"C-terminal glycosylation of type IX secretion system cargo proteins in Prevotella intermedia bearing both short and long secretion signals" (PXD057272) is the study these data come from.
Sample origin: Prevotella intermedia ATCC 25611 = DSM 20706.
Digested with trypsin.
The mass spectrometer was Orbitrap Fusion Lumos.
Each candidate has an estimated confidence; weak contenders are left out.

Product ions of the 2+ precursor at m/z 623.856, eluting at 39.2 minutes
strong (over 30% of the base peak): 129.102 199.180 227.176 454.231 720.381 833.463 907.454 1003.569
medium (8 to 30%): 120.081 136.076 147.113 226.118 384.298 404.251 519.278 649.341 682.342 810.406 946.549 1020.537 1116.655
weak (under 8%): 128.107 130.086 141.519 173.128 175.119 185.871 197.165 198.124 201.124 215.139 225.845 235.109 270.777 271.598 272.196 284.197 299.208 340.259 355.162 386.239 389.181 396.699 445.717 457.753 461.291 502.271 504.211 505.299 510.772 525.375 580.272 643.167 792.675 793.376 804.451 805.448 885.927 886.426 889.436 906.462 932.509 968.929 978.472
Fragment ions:
y1 147.113
y4 404.251
y5 519.278
y6 682.342
y7 810.406
y8 907.454
y8 2+ 454.231
y9 1020.537
y9 2+ 510.772
b2 227.176
b3 340.259
y1-H2O 129.102
y1-NH3 130.086
y4-H2O 386.239
y7-NH3 793.376
y7-H2O 2+ 396.699
y8-H2O 889.436
y8-NH3 2+ 445.717
a2 199.180
internal TV-CO 173.128
internal PQ-CO 198.124
internal TV 201.124
internal PQ 226.118
internal PQY 389.181
internal PQYN(deam) 504.211
immonium Y 136.076
Possible sequences:
- IIIPQYN(deam)GTVK (prob. 0.99)
Modifications: deamidation on N7
Molecular formula: C58H95N13O17
Matched intensity: 64%